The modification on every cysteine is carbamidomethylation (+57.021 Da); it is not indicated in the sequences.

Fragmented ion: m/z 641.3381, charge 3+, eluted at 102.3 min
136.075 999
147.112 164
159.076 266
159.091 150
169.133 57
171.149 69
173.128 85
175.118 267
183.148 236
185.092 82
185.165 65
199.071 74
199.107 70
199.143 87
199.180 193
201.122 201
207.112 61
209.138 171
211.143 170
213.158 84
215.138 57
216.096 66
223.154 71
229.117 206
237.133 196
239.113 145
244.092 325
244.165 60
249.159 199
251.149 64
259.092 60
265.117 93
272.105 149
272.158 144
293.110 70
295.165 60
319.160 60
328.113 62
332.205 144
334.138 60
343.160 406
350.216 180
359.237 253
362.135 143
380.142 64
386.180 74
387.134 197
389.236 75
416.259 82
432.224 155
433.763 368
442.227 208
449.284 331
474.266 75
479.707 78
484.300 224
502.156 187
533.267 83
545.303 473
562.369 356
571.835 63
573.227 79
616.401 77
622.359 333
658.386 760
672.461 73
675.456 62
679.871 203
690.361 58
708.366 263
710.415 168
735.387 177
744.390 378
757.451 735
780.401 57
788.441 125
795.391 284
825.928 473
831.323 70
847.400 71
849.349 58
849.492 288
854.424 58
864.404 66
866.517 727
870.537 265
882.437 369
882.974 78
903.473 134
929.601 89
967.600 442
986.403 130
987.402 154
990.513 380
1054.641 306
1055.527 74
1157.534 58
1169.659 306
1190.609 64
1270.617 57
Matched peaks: 136.075 is Y immonium | 159.076 is b2+ | 175.118 is y1+ | 244.165 is a3+ | 272.158 is b3+ | 362.135 is int(DTY-H2O) | 380.142 is int(DTY) | 433.763 is y7++ | 571.835 is y9++ | 622.359 is y10++ | 679.871 is y11++ | 735.387 is y12-H2O++ | 744.390 is y12++ | 849.492 is y7-NH3+ | 866.517 is y7+
Potential peptides:
* SALYEDTYIPEVIRPR: high, 99%
Modified residues: none
Molecular formula: C87H136N22O27
Theoretical neutral mass: 1920.9945 Da
Precursor mass error: -1.1 ppm
Share of listed intensity explained: 24%
Cleavages seen: 8 of 15
Residues the ladder does not order: S1-A2, Y8-I9, P10-P15

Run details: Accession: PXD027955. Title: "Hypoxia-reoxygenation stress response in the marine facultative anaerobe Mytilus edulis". Source species: Mytilus edulis. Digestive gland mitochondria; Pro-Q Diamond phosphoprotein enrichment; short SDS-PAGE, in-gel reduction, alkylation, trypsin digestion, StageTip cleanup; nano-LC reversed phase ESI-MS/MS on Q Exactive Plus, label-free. Sample details: material: digestive gland mitochondria; extract: phosphoprotein enrichment; treatment: normoxic control. Protease: trypsin.